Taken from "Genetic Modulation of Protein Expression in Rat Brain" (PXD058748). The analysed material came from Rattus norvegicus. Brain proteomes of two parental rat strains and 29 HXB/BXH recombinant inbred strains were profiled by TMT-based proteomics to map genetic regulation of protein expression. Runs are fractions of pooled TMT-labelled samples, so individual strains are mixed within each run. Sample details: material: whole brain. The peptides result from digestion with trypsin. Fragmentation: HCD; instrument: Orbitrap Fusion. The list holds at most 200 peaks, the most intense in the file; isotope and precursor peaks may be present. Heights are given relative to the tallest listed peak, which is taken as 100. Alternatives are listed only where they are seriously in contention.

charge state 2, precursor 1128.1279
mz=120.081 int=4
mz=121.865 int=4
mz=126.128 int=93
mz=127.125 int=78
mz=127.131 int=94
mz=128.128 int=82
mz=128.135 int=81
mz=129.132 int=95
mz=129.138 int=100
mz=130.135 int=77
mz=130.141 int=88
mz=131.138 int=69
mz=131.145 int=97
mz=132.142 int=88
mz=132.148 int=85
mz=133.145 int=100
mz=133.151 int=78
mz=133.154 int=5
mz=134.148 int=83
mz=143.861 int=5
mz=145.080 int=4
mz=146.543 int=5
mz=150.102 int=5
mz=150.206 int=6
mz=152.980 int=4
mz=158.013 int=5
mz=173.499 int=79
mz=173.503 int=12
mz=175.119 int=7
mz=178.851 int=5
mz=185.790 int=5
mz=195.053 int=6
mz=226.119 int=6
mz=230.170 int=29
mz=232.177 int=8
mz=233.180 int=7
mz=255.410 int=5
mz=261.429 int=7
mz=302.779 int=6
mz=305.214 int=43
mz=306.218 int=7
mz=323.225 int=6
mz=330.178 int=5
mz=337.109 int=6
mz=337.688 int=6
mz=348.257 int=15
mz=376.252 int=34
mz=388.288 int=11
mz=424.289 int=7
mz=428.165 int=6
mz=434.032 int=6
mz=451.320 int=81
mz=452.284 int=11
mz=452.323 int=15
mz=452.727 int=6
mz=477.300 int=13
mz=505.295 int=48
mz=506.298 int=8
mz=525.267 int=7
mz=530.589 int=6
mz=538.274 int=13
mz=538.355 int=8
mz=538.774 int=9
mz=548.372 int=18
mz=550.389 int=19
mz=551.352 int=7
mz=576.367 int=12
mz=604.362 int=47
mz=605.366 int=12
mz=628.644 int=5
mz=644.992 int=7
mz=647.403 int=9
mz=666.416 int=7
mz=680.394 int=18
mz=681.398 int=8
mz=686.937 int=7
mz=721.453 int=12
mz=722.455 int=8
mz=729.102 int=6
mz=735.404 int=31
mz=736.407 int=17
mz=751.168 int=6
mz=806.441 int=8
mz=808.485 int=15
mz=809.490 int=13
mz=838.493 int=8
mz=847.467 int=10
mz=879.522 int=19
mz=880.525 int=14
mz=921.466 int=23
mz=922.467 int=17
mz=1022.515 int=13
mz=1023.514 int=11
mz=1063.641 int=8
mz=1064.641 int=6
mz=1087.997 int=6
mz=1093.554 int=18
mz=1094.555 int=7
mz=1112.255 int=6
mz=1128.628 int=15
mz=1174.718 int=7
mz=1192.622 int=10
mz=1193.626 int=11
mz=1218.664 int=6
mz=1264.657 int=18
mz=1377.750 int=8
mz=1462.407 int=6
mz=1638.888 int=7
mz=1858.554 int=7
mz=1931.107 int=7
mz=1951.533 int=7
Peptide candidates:
  [TMTpro]-AEVMADTAVALASGNVK[TMTpro] (99%)
Mods: a TMTpro tag on the N-terminus and a TMTpro tag on K17; Formula: C85[13C]14H169N21[15N]4O31S; Calculated monoisotopic mass: 2254.2488 Da; Share of listed intensity explained: 79%; Bond coverage: 14 of 16; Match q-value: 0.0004; Protein: Neurofibromin (Nf1, P97526); Residues: 2009-2025; Organism: Rattus norvegicus; Residues the ladder does not order: A10-L11, G14-N15
Matched peaks:
- 126.128: tag reporter
- 127.125: tag reporter
- 127.131: tag reporter
- 128.128: tag reporter
- 128.135: tag reporter
- 129.132: tag reporter
- 129.138: tag reporter
- 130.135: tag reporter
- 130.141: tag reporter
- 131.138: tag reporter
- 131.145: tag reporter
- 132.142: tag reporter
- 132.148: tag reporter
- 133.145: tag reporter
- 133.151: tag reporter
- 133.154: tag reporter
- 134.148: tag reporter
- 305.214: intact tag
- 306.218: intact tag M+1
- 348.257: a1
- 376.252: b1
- 451.320: y1
- 452.323: y1 M+1
- 477.300: a2
- 505.295: b2
- 506.298: b2 M+1
- 550.389: y2
- 576.367: a3
- 604.362: b3
- 605.366: b3 M+1
- 647.403: y3-NH3
- 721.453: y4
- 722.455: y4 M+1
- 735.404: b4
- 736.407: b4 M+1
- 806.441: b5
- 808.485: y5
- 809.490: y5 M+1
- 879.522: y6
- 880.525: y6 M+1
- 921.466: b6
- 922.467: b6 M+1
- 1022.515: b7
- 1023.514: b7 M+1
- 1063.641: y8
- 1064.641: y8 M+1
- 1093.554: b8
- 1094.555: b8 M+1
- 1192.622: b9
- 1193.626: b9 M+1